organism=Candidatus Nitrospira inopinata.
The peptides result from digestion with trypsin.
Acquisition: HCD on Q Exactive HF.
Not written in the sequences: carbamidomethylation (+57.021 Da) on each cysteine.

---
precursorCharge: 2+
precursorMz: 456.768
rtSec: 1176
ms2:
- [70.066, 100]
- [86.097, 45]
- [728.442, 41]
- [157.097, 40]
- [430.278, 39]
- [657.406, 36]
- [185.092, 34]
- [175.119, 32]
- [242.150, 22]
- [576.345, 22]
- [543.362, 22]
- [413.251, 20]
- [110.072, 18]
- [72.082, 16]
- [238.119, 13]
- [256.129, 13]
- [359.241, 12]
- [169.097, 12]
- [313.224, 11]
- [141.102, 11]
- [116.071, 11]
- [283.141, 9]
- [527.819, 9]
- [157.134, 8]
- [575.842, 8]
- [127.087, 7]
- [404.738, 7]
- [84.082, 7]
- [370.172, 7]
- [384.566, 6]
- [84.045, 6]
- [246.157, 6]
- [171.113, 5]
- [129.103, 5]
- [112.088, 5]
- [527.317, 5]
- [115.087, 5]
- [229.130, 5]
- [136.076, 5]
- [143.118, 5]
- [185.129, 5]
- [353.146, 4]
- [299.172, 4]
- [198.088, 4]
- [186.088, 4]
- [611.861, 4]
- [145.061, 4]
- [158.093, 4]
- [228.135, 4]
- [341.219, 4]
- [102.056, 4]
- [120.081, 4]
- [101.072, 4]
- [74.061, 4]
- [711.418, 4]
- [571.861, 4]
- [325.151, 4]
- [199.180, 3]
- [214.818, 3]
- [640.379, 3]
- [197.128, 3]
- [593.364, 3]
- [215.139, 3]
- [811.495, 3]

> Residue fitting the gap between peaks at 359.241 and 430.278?
That is a gap of 71.037, so it matches alanine (A) (residue mass 71.037).

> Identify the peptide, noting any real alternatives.
SPANLALAR
Certainty: high, 99%

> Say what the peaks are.
P immonium = 70.066 | L/I immonium = 86.097 | y7+ = 728.442 | a2+ = 157.097 | y4+ = 430.278 | y6+ = 657.406 | b2+ = 185.092 | y1+ = 175.119 | y5+ = 543.362 | y8++ = 413.251 | b3-H2O+ = 238.119 | b3+ = 256.129 | y3+ = 359.241 | PA internal = 169.097 | PA-CO internal = 141.102 | PAN internal = 283.141 | LA-CO internal = 157.134 | y8-NH3++ = 404.738 | b4+ = 370.172 | y2+ = 246.157 | R-NH3 immonium = 112.088 | y2-NH3+ = 229.130 | LA internal = 185.129 | b4-NH3+ = 353.146 | ANL internal = 299.172 | AN internal = 186.088 | y1-NH3+ = 158.093 | a3+ = 228.135 | y7-NH3+ = 711.418 | y6-NH3+ = 640.379